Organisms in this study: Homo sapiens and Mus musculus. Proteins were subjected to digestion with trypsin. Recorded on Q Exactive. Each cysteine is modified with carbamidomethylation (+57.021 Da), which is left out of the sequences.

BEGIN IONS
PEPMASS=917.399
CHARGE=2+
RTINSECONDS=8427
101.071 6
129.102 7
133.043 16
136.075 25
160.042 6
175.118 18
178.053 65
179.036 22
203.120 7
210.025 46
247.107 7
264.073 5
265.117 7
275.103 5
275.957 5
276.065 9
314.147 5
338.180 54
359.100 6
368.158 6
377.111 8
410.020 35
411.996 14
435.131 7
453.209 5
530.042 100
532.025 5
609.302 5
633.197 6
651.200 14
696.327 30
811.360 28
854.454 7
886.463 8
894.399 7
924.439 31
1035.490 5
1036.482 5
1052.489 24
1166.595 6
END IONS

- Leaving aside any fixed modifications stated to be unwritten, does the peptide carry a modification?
  No, there is none to report.

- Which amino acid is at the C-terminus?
  It is arginine (R).

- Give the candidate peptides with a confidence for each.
  EYCDTLQLDSGVDYR
Probability: 99%
Could also be: n/a

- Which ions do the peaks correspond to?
  101.071 Q immonium; 133.043 C(cam) immonium; 136.075 Y immonium; 175.118 y1; 265.117 a2; 275.103 b2-H2O; 338.180 y2; 359.100 internal CDT-H2O; 377.111 internal CDT; 435.131 b3-H2O; 453.209 y3; 609.302 y5; 651.200 b5-H2O; 696.327 y6; 811.360 y7; 924.439 y8; 1052.489 y9

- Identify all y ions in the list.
  y1, y2, y3, y5, y6, y7, y8 and y9.

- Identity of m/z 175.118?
  What appears at m/z 175.118 is y1, namely the last residue (R), charge 1+.

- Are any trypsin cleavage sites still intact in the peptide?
  No site was missed.